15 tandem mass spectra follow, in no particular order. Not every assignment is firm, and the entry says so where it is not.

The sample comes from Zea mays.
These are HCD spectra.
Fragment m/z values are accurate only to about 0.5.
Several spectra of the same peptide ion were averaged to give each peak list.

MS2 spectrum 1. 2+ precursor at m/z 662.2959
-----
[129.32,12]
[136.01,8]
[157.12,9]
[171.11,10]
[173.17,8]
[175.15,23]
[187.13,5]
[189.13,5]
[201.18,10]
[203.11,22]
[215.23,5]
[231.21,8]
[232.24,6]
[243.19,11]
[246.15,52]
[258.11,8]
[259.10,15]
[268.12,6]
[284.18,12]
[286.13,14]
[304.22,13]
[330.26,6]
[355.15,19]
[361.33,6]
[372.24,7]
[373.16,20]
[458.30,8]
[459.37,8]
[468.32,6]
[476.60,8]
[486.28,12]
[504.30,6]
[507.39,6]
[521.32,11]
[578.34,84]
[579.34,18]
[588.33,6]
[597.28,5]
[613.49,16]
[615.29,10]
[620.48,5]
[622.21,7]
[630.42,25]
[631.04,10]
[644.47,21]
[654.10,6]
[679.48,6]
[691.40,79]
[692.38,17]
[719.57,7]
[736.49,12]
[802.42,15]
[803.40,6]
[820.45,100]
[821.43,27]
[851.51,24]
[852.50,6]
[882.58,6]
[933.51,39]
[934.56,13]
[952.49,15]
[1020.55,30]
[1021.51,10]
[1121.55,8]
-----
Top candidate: SDTSLELGC(+57.02)DAR
Match confidence: 0.99
Modified residues: carbamidomethylation on C9
Share of listed intensity explained: 63%
Labelled peaks:
246.15: y2
361.33: y3
521.32: y4
578.34: y5
691.40: y6
820.45: y7
933.51: y8
1020.55: y9
1121.55: y10
203.11: b2
304.22: b3
157.12: y1-H2O
802.42: y7-H2O
458.30: y8-H2O²⁺
286.13: b3-H2O
373.16: b4-H2O
486.28: b5-H2O
615.29: b6-H2O
175.15: y1 or a2
579.34: y5 isotope
692.38: y6 isotope
821.43: y7 isotope
934.56: y8 isotope
1021.51: y9 isotope

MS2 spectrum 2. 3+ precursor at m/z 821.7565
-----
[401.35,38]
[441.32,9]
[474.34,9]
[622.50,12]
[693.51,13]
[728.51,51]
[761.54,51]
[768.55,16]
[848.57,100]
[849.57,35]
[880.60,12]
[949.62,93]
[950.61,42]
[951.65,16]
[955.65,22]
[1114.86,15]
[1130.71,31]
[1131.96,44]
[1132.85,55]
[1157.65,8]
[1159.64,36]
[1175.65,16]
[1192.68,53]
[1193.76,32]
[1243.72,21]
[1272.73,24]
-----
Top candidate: SLEELRPEGFLNETSC(+57.02)SIILR
Match confidence: 0.90
Modified residues: carbamidomethylation on C16
Share of listed intensity explained: 70%
Labelled peaks:
401.35: y3
761.54: y6
848.57: y7
949.62: y8
1192.68: y10
1131.96: y19²⁺
728.51: b6
693.51: b12²⁺
1175.65: y10-NH3
441.32: b4-H2O
1243.72: a11
849.57: y7 isotope
950.61: y8 isotope
1193.76: y10 isotope

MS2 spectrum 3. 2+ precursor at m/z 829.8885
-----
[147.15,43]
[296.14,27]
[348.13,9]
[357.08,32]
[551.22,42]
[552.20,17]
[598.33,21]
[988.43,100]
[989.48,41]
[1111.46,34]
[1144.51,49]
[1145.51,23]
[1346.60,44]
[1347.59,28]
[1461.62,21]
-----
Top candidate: TPGEYNEAFVEQFK
Match confidence: 0.60
Labelled peaks:
147.15: y1
551.22: y4
1111.46: y9
357.08: a4
552.20: y4 isotope

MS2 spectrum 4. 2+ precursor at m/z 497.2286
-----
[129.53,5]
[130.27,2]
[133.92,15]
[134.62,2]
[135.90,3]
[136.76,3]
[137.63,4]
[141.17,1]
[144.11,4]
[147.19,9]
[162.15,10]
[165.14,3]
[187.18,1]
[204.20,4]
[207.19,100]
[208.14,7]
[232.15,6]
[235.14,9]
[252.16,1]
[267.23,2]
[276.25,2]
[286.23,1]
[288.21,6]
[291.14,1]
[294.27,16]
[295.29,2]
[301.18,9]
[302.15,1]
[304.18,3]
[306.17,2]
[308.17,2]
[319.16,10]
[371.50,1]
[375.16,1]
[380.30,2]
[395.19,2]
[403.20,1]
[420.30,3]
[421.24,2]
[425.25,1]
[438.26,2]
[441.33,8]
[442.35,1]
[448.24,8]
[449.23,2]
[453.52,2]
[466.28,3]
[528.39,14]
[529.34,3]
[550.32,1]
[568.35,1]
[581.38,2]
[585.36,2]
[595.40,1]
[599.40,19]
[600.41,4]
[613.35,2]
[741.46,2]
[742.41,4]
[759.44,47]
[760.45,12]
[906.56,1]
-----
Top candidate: SFC(+57.02)ASFFK
Match confidence: 0.99
Modified residues: carbamidomethylation on C3
Share of listed intensity explained: 67%
Labelled peaks:
147.19: y1
294.27: y2
441.33: y3
528.39: y4
599.40: y5
759.44: y6
380.30: y6²⁺
235.14: b2
395.19: b3
466.28: b4
276.25: y2-H2O
741.46: y6-H2O
742.41: y6-NH3
448.24: b4-H2O
207.19: a2
438.26: a4
442.35: y3 isotope
449.23: b4-H2O isotope
529.34: y4 isotope
600.41: y5 isotope
760.45: y6 isotope

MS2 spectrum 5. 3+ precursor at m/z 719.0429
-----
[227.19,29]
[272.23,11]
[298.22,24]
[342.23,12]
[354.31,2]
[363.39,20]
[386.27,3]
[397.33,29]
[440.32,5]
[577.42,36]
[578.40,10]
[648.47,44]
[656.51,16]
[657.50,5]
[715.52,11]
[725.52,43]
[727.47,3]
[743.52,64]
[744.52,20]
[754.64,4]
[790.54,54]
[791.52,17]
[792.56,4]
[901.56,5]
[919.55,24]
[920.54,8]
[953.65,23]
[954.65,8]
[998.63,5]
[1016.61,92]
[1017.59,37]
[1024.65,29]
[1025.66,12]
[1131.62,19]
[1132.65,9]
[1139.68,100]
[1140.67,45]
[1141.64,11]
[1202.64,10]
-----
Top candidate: RLDLSASPLADPEAAAFASPR
Match confidence: 0.99
Modified residues: none
Share of listed intensity explained: 86%
Labelled peaks:
272.23: y2
577.42: y5
648.47: y6
790.54: y8
919.55: y9
1016.61: y10
1131.62: y11
1202.64: y12
656.51: b6
743.52: b7
953.65: b9
1024.65: b10
1139.68: b11
754.64: b15²⁺
342.23: y3-NH3
901.56: y9-H2O
998.63: y10-H2O
725.52: b7-H2O
715.52: a7
578.40: y5 isotope
657.50: b6 isotope
744.52: b7 isotope
791.52: y8 isotope
920.54: y9 isotope
954.65: b9 isotope
1017.59: y10 isotope
1025.66: b10 isotope
1132.65: y11 isotope
1140.67: b11 isotope

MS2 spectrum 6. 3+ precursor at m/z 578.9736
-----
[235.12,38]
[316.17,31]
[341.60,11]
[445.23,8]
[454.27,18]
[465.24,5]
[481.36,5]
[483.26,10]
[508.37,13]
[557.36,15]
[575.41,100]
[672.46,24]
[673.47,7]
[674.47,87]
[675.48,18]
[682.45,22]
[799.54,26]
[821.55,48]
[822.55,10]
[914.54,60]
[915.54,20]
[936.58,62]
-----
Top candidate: TSGHVFAVDFVESVIK
Match confidence: 0.90
Modified residues: none
Share of listed intensity explained: 81%
Labelled peaks:
575.41: y5
674.47: y6
821.55: y7
936.58: y8
799.54: b8
914.54: b9
557.36: y5-H2O
465.24: b5-NH3
682.45: b7-H2O
454.27: a5
672.46: a7
675.48: y6 isotope
822.55: y7 isotope
915.54: b9 isotope

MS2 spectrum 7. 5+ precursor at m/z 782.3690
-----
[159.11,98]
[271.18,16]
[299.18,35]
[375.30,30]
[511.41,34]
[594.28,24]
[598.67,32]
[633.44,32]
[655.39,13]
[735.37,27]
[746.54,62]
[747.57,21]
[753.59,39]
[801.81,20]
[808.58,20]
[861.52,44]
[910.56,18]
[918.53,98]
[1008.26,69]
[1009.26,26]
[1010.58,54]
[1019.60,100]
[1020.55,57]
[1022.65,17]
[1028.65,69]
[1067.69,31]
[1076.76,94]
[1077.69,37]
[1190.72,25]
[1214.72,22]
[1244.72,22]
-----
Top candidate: (+42.01)-TIAKGPDTTTWIW(+15.99)NLHADAHDFDSHTGDLEEISR
Match confidence: 0.80
Other contenders: TIAK(+42.01)GPDTTTWIW(+15.99)NLHADAHDFDSHTGDLEEISR (prob. 0.05)
Positional isomers that this scan does not fully resolve.
Labelled peaks (best match):
375.30: y3
633.44: y5
746.54: y6
861.52: y7
918.53: y8
1019.60: y9
753.59: y13²⁺
1008.26: y18²⁺
1076.76: y19²⁺
1028.65: b10
1214.72: b11
801.81: b21³⁺
808.58: b8-H2O
910.56: b9-NH3
1010.58: b10-H2O
159.11: immonium W
747.57: y6 isotope
1020.55: y9 isotope

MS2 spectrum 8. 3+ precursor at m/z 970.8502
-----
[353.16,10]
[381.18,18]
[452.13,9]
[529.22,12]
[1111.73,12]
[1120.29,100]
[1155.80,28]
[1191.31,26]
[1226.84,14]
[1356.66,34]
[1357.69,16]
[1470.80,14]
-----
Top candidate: SLEEAAAPLVAFLQNPQLVQEFRPDK
Match confidence: 0.60
Labelled peaks:
1356.66: y11
1470.80: y12
1120.29: y19²⁺
1155.80: y20²⁺
1191.31: y21²⁺
1226.84: y22²⁺
1357.69: y11 isotope

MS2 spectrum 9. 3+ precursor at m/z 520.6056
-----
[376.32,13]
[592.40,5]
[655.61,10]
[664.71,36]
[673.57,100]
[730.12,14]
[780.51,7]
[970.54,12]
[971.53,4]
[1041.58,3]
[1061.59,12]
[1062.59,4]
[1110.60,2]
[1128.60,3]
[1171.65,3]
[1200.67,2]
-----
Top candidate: TLQRPPSTSTDASAK
Match confidence: 0.90
Modified residues: none
Share of listed intensity explained: 81%
Labelled peaks:
376.32: y4
592.40: y6
1061.59: y11
673.57: y13²⁺
730.12: y14²⁺
1200.67: y12-NH3
664.71: y13-H2O²⁺
1062.59: y11 isotope

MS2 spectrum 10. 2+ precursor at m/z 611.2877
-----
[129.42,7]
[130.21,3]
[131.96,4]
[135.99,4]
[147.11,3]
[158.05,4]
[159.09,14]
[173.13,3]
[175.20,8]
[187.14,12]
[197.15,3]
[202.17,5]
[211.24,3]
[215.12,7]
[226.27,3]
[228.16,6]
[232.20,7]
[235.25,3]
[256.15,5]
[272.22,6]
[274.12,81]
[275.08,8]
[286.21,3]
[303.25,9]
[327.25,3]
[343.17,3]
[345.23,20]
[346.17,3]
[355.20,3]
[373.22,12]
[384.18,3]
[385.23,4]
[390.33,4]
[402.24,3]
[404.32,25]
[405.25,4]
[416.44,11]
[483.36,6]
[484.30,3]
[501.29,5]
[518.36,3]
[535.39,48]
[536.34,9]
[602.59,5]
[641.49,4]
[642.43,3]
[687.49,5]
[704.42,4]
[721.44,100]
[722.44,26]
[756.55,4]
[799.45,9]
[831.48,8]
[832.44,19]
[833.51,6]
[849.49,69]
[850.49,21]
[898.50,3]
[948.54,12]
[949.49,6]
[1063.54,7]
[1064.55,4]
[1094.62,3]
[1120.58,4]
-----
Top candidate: TGDVQWMTAGR
Match confidence: 0.99
Modified residues: none
Share of listed intensity explained: 79%
Labelled peaks:
175.20: y1
232.20: y2
303.25: y3
404.32: y4
535.39: y5
721.44: y6
849.49: y7
948.54: y8
1063.54: y9
1120.58: y10
274.12: b3
373.22: b4
501.29: b5
687.49: b6
215.12: y2-NH3
286.21: y3-NH3
518.36: y5-NH3
704.42: y6-NH3
831.48: y7-H2O
832.44: y7-NH3
416.44: y7-H2O²⁺
256.15: b3-H2O
355.20: b4-H2O
483.36: b5-H2O
345.23: a4
405.25: y4 isotope
536.34: y5 isotope
722.44: y6 isotope
833.51: y7-NH3 isotope
850.49: y7 isotope
949.49: y8 isotope
1064.55: y9 isotope

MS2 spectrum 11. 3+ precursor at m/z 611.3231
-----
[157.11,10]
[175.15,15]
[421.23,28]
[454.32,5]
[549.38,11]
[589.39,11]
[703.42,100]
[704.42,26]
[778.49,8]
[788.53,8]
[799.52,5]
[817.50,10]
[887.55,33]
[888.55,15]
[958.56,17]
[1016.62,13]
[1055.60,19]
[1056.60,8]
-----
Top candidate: VEKPPPEPAAIGENEVR
Match confidence: 0.90
Modified residues: none
Share of listed intensity explained: 78%
Labelled peaks:
175.15: y1
703.42: y6
887.55: y8
958.56: y9
1055.60: y10
454.32: b4
1016.62: b10
157.11: y1-H2O
799.52: y7-NH3
704.42: y6 isotope
888.55: y8 isotope
1056.60: y10 isotope

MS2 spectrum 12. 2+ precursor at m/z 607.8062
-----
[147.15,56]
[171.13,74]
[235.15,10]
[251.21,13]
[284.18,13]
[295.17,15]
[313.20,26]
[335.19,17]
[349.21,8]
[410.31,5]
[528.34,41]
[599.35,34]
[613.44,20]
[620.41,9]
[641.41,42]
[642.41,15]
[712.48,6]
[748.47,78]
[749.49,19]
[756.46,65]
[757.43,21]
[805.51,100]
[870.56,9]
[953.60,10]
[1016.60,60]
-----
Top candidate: TPNPGPEFIDK
Match confidence: 0.99
Modified residues: none
Share of listed intensity explained: 58%
Labelled peaks:
147.15: y1
748.47: y6
805.51: y7
1016.60: y9
313.20: b3
410.31: b4
953.60: b9
295.17: b3-H2O
171.13: a2
749.49: y6 isotope

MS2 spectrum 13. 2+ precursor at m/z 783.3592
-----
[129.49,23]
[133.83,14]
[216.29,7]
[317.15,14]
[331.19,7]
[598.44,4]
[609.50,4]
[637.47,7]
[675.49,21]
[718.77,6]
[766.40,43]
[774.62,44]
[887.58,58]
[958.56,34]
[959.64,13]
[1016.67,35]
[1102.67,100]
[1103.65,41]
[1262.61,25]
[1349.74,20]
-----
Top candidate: SESC(+57.02)SGADNSPLLTK
Match confidence: 0.90
Modified residues: carbamidomethylation on C4
Share of listed intensity explained: 77%
Labelled peaks:
887.58: y8
958.56: y9
1102.67: y11
1262.61: y12
1349.74: y13
675.49: y13²⁺
766.40: a8
774.62: precursor-H2O²⁺
959.64: y9 isotope
1103.65: y11 isotope

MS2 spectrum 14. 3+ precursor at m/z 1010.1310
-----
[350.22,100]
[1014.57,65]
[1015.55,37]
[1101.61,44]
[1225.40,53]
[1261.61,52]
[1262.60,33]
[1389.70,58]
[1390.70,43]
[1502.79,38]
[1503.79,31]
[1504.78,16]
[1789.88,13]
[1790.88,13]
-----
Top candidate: SYVMVVDTGSSLTWLQC(+57.02)SPC(+57.02)VVSC(+57.02)HR
Match confidence: 0.90
Modified residues: carbamidomethylation on C17, carbamidomethylation on C20 and carbamidomethylation on C24
Share of listed intensity explained: 97%
Labelled peaks:
1014.57: y8
1101.61: y9
1261.61: y10
1389.70: y11
1502.79: y12
1789.88: y14
1225.40: y21²⁺
350.22: b3
1015.55: y8 isotope
1262.60: y10 isotope
1390.70: y11 isotope
1503.79: y12 isotope
1790.88: y14 isotope

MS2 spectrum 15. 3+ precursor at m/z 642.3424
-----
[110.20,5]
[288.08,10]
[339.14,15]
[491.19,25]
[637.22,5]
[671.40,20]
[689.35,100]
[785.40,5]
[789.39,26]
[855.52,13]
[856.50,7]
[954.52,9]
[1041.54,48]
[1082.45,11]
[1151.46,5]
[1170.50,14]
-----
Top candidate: TADGSWSHEVAISVKPLK
Match confidence: 0.60
Labelled peaks:
855.52: y8
954.52: y9
288.08: b3
339.14: y3-H2O
671.40: y6 or b13²⁺
110.20: immonium H
856.50: y8 isotope